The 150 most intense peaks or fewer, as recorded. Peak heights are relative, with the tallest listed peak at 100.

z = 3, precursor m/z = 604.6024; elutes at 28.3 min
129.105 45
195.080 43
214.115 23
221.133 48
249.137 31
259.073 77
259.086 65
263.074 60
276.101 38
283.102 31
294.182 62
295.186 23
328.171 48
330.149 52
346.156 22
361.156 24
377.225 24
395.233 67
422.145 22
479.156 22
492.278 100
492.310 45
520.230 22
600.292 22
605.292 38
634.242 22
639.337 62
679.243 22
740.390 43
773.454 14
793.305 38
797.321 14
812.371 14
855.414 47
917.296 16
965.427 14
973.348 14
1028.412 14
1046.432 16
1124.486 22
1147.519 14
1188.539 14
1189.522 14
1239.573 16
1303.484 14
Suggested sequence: QM(ox)YGKGEM(ox)DTFPTFK
Chance of being right: 0.99
Alternative assignments: none in contention
Mods: oxidation on M2 and oxidation on M8
Formula: C80H118N18O26S2
Error: -2.9 ppm
Share of listed intensity explained: 44%
Cleavages seen: 8 of 14
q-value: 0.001
Protein: ATP synthase peripheral stalk subunit F6, mitochondrial (Atp5pf, P97450)
Taxon: Mus musculus
Neutral mass: 1810.785 Da
Residues whose order the peaks leave open: Q1-M2, Y3-K5, G6-M8, F14-K15
Matched peaks: 492.28 -> y(4), 259.07 -> b(2)-NH3, 395.23 -> y(3), 294.18 -> y(2), 639.34 -> y(5), 855.41 -> y(7), 740.39 -> y(6), 276.10 -> b(2), 793.31 -> b(7)-NH3, 377.23 -> y(3)-H2O, 295.19 -> y(2) 13C, 422.15 -> b(3)-NH3, 479.16 -> b(4)-NH3, 1188.54 -> y(10), 1303.48 -> b(11)-NH3

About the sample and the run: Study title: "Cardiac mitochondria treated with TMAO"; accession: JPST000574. Organism(s): Mus musculus. Recorded for this sample: run type: fraction series; material: cardiac mitochondria; extract: SDS-PAGE in-gel tryptic digest. Protein digestion was performed with trypsin. Instrument used: TripleTOF 5600.